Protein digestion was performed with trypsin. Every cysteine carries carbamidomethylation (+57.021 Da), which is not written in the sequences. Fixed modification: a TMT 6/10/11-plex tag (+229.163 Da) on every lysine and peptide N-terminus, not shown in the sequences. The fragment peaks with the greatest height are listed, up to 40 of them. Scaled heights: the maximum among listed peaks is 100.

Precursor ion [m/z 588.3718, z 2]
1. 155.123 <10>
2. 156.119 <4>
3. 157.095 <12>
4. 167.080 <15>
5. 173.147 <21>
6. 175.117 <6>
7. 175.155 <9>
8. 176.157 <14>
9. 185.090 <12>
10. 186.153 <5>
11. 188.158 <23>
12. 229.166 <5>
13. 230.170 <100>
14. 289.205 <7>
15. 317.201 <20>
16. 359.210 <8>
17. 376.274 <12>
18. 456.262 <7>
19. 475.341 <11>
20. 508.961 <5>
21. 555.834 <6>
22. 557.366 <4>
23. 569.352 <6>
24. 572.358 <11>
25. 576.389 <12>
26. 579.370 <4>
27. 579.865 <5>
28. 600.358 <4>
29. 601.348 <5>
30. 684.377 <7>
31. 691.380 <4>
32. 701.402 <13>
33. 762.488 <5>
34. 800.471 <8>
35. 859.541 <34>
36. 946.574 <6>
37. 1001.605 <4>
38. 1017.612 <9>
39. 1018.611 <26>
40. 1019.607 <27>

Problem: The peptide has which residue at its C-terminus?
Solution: Lysine, symbol K.

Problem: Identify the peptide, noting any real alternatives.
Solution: SPSVTVK (prob. 0.98)

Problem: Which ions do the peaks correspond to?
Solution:
| m/z | ion |
|---|---|
| 230.170 | cleaved tag |
| 289.205 | a_1 |
| 317.201 | b_1 |
| 376.274 | y_1 |
| 475.341 | y_2 |
| 572.358 | a_4 |
| 576.389 | y_3 |
| 579.370 | p-H2O 2+ |
| 600.358 | b_4 |
| 701.402 | b_5 |
| 762.488 | y_5 |
| 800.471 | b_6 |
| 859.541 | y_6 |